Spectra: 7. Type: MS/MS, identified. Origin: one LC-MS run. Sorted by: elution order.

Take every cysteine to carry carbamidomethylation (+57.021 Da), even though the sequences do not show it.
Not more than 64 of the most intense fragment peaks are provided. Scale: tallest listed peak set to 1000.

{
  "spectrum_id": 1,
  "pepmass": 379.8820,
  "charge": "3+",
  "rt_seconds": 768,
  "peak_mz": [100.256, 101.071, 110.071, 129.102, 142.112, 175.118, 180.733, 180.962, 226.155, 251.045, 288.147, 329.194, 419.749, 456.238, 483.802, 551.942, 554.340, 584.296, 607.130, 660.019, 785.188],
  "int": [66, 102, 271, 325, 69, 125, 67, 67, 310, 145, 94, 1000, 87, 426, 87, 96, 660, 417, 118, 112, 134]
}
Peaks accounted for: Imm-Q (101.071), y1 (175.118), internal-PK (226.155), b2 (288.147), y3 (329.194), b4 (456.238), y5 (554.340), b5 (584.296)
First choice: RMPAQPKPGR
Confidence in the match: 0.99
PTMs: none; Cleavages seen: 5 of 9; Source protein: Ribosomal protein L21e, putative (ACA1_191170, L8GEP4); Species: Acanthamoeba castellanii; Order not fixed by the main ion series: R1-M2, P3-A4, P6-K7, P8-G9

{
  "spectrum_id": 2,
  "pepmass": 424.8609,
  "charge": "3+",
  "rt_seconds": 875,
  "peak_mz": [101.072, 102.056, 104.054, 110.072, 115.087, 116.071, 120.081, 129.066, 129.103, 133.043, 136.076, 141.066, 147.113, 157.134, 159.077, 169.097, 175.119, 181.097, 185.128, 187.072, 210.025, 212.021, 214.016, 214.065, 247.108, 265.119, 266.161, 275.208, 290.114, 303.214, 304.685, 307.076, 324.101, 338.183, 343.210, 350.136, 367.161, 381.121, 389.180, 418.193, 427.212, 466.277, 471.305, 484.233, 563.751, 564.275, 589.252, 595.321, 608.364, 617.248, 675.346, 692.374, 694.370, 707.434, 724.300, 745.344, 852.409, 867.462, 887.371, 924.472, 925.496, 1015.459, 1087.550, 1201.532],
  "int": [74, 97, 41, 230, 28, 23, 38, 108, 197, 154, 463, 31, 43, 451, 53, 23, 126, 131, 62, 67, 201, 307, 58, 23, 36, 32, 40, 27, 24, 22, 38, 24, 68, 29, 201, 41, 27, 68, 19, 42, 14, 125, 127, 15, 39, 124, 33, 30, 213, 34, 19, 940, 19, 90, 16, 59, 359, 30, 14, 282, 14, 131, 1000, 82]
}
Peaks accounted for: a2 (101.072), Imm-E (102.056), b2 (129.066), y1-H2O (129.103), Imm-C(cam) (133.043), Imm-Y (136.076), y1 (147.113), y2 (303.214), y5-NH3^2 (338.183), internal-GEY (350.136), y6-NH3^2 (418.193), y3 (466.277), y8-H2O^2 (563.751), y4 (595.321), y5-NH3 (675.346), y5 (692.374), y6 (852.409), y7 (1015.459), y9 (1201.532)
First choice: AGEYCPEYRK
Confidence in the match: 0.99
PTMs: only the fixed ones; Cleavages seen: 9 of 9; Source protein: Uncharacterized protein (ACA1_374130, L8GJH8); Species: Acanthamoeba castellanii; Order not fixed by the main ion series: none
Likely interfering peptide: AIYGCVHKPAR (3+, m/z 424.56): y1 (175.119), b2 (185.128), y3 (343.210), y4 (471.305), y5 (608.364), y6 (707.434), y7 (867.462), y9 (1087.550)

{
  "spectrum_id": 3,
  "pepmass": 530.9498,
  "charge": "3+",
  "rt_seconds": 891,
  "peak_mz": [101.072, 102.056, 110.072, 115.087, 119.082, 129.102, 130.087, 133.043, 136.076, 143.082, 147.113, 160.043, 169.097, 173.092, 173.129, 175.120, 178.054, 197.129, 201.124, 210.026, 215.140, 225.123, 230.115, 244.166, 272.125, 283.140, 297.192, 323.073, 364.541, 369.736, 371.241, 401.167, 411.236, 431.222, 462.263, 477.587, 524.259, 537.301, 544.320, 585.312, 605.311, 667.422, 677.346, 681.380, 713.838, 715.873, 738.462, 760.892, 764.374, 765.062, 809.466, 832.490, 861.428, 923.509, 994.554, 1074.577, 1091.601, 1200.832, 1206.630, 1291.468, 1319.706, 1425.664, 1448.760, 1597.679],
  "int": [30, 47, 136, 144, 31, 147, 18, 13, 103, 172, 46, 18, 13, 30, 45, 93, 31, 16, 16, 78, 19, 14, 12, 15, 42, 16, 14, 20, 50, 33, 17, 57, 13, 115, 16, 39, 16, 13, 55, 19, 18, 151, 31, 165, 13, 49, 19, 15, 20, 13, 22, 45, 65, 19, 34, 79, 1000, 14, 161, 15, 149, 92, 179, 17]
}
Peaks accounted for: Imm-Q (101.072), Imm-E (102.056), Imm-H (110.072), a2 (115.087), b2 (143.082), internal-PA (169.097), y1 (175.120), b3 (272.125), internal-PAN (283.140), internal-PANK (411.236), y7^2 (462.263), b10^2 (524.259), y4 (544.320), y5 (681.380), y12-H2O^2 (715.873), y6 (809.466), y7 (923.509), y8 (994.554), y9-NH3 (1074.577), y9 (1091.601), y10 (1206.630), y11 (1319.706), y12 (1448.760)
First choice: AAELDPANKHIQQR
Confidence in the match: 0.99
PTMs: none; Cleavages seen: 10 of 13; Source protein: Glucose repression mediator protein (ACA1_009890, L8GDE6); Species: Acanthamoeba castellanii; Order not fixed by the main ion series: I11-Q13

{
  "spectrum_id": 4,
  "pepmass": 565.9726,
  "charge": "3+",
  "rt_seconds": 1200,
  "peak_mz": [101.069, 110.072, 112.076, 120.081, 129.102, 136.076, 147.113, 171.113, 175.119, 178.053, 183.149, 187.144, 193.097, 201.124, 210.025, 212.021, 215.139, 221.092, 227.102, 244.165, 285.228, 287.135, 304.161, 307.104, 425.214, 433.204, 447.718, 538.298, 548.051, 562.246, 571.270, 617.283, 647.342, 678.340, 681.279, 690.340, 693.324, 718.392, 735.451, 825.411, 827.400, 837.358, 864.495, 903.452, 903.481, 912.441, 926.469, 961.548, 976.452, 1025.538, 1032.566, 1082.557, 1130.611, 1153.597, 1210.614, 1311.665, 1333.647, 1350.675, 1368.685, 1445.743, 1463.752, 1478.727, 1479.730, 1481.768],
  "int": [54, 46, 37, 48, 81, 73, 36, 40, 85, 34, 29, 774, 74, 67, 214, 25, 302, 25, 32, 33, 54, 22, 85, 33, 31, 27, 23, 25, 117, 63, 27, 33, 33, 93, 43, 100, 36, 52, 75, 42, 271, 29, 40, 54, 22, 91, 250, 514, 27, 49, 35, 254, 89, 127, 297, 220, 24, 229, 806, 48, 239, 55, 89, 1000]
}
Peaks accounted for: Imm-H (110.072), internal-LG (171.113), y1 (175.119), a2 (187.144), b2 (215.139), y2-NH3 (287.135), y2 (304.161), y3 (433.204), y4 (562.246), y5 (690.340), y6 (827.400), y7 (926.469), y8 (1025.538), y9 (1082.557), y10 (1153.597), y11 (1210.614), y12 (1311.665), y13-H2O (1350.675), y13 (1368.685), y14-H2O (1463.752), y14 (1481.768)
First choice: TLLGTGAGVVHKEEER
Confidence in the match: 0.99
PTMs: none; Cleavages seen: 14 of 15; Source protein: Stretchresponsive fibronectin protein type 3, putative (ACA1_332490, L8GKU5); Species: Acanthamoeba castellanii; Order not fixed by the main ion series: T1-L2

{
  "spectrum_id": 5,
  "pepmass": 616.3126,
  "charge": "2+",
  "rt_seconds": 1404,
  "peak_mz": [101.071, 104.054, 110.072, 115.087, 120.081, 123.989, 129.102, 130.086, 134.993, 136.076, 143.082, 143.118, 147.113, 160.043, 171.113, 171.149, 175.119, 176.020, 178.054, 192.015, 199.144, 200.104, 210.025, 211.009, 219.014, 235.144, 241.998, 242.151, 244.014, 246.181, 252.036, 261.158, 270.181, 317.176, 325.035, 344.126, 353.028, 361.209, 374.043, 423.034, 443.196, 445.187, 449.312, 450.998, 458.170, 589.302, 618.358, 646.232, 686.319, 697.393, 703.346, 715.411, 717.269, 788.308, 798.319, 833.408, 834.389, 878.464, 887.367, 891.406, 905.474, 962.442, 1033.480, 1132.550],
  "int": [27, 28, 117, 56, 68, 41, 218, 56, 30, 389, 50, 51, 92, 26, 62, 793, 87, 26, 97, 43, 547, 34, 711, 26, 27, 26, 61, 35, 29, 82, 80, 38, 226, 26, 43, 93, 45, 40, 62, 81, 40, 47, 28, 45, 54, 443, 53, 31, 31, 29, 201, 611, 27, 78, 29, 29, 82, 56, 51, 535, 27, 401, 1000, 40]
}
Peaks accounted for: Imm-M (104.054), internal-AA-CO (115.087), y1-H2O (129.102), y1-NH3 (130.086), internal-AA (143.082), internal-VA-CO (143.118), y1 (147.113), internal-VA (171.113), a2 (171.149), b2 (199.144), internal-AAG (200.104), internal-VAA (242.151), y2 (246.181), b3 (270.181), internal-PMD (344.126), y3 (361.209), internal-PMDV (443.196), internal-NPMD (458.170), y5 (589.302), y6-NH3 (686.319), y6 (703.346), y7 (834.389), y8 (891.406), y9 (962.442), y10 (1033.480), y11 (1132.550)
First choice: VVAAGMNPMDVK
Confidence in the match: 0.99
PTMs: none; Cleavages seen: 10 of 11; Source protein: Chaperonin GroL, putative (ACA1_128510, L8GUV2); Species: Acanthamoeba castellanii; Order not fixed by the main ion series: P8-M9

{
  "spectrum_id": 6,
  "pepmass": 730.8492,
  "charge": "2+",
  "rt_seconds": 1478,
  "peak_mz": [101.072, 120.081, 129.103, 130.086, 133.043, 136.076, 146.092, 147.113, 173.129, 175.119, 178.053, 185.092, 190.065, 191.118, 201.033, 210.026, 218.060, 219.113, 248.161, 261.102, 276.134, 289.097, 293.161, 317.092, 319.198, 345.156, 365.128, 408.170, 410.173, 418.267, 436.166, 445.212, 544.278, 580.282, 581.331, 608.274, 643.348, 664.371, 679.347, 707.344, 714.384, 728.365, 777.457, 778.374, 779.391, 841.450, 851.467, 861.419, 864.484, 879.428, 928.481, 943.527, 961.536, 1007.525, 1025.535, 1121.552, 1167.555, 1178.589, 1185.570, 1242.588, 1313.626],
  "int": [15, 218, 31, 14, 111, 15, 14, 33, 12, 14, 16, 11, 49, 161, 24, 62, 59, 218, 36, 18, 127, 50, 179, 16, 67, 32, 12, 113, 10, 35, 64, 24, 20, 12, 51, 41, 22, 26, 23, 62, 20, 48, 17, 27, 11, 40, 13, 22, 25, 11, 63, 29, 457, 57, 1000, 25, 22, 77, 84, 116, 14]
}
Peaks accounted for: Imm-F (120.081), y1-H2O (129.103), y1-NH3 (130.086), Imm-C(cam) (133.043), Imm-Y (136.076), y1 (147.113), internal-PS (185.092), internal-GC-CO (190.065), a2 (191.118), internal-GC (218.060), b2 (219.113), y2 (248.161), b3 (276.134), internal-AGC (289.097), y3 (319.198), a4 (408.170), internal-M(ox)YV (410.173), y4 (418.267), b4 (436.166), internal-PSLM(ox) (445.212), y5 (581.331), internal-PSLM(ox)Y (608.274), y6-CH4SO (664.371), internal-PSLM(ox)YV (707.344), y6 (728.365), y7-CH4SO (777.457), y7 (841.450), y8-CH4SO (864.484), y8 (928.481), y9-CH4SO (961.536), y9-H2O (1007.525), y9 (1025.535), y10-H2O (1167.555), y11-CH4SO (1178.589), y10 (1185.570), y11 (1242.588), y12 (1313.626)
First choice: FAGCPSLM(ox)YVATK
Confidence in the match: 0.99
PTMs: oxidation on M8; Cleavages seen: 12 of 12; Source protein: Uncharacterized protein (ACA1_145900, L8GDY5); Species: Acanthamoeba castellanii; Order not fixed by the main ion series: none

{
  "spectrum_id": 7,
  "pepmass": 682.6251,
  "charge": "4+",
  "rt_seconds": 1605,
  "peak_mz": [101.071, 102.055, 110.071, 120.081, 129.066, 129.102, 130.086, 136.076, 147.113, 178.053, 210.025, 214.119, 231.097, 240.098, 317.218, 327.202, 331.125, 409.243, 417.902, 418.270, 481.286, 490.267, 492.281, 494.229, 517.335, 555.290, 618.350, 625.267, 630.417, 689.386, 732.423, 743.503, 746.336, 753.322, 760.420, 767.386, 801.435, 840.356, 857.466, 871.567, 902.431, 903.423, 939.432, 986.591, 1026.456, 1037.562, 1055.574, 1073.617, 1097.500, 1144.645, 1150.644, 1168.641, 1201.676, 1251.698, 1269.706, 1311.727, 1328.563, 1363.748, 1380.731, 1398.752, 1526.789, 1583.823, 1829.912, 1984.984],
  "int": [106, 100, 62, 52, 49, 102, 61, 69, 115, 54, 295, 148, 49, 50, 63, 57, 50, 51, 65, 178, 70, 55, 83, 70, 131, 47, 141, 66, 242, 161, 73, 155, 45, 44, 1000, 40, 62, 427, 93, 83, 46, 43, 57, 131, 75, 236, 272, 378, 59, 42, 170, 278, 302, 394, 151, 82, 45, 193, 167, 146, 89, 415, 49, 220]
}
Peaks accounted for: Imm-Q (101.071), Imm-E (102.055), Imm-H (110.071), internal-GA (129.066), y1-H2O (129.102), y1-NH3 (130.086), y1 (147.113), internal-TE (231.097), y3 (317.218), internal-SDQ (331.125), internal-PPTL (409.243), y4 (418.270), b4 (481.286), y5 (517.335), b5 (618.350), y6 (630.417), b6 (689.386), a7 (732.423), y7 (743.503), b7 (760.420), b8 (857.466), y8 (871.567), y9 (986.591), b10-H2O (1037.562), b10 (1055.574), y10 (1073.617), y11 (1144.645), b11-H2O (1150.644), b11 (1168.641), y12 (1201.676), b12-H2O (1251.698), b12 (1269.706), y13-H2O (1311.727), b13-H2O (1380.731), b13 (1398.752), b14 (1526.789), b15 (1583.823), b19 (1984.984)
First choice: RNPIHAAPPTLTEQGASDQILVTGIK
Confidence in the match: 0.99
PTMs: none; Cleavages seen: 20 of 25; Source protein: ATP synthase subunit beta (ACA1_367940, L8GXZ0); Species: Acanthamoeba castellanii; Order not fixed by the main ion series: R1-I4, P9-T10, G24-I25

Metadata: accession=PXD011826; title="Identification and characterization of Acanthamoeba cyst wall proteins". This one is from Acanthamoeba castellanii str. Neff. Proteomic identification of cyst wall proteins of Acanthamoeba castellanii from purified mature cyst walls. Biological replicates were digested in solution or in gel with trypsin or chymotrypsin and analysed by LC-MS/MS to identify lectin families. Sample conditions: strain: Neff; material: purified mature cyst walls. Peptides were produced with trypsin as the protease.